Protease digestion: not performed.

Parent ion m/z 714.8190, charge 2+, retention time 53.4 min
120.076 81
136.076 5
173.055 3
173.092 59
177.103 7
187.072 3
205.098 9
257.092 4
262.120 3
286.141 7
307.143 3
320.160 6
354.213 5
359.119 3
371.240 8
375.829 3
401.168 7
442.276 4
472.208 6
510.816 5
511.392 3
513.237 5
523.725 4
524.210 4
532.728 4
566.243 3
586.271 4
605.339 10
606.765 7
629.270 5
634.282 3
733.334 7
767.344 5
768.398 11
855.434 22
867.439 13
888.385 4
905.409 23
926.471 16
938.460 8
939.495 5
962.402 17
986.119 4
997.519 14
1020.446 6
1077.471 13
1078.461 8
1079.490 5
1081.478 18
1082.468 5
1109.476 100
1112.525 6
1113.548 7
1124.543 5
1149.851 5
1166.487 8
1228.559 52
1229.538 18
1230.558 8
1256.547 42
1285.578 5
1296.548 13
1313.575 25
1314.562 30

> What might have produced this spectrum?
FGFGDSRGGGGNFGP, probability 99%

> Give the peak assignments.
b12 (1109.476), y2 (173.092), b13 (1256.547), b14 (1313.575), y10 (905.409), a12 (1081.478), y12 (1077.471), b14-NH3 (1296.548), b2 (205.098), a2 (177.103), y11 (1020.446), y3 (320.160), a14 (1285.578), b7 (767.344), b5 (524.210), y10-NH3 (888.385), GFG internal (262.120)

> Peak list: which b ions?
b2, b5, b7, b12, b13 and b14.

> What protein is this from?
Heterogeneous nuclear ribonucleoproteins A2/B1 (HNRNPA2B1, P22626), residues 207 to 221.

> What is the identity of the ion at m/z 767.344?
The peak at m/z 767.344 comes from b7, that is, the first 7 residues (FGFGDSR), charge 1+.

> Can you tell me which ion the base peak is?
The peak at m/z 1109.476 is the ion b12, which here means the first 12 residues (FGFGDSRGGGGN), charge 1+.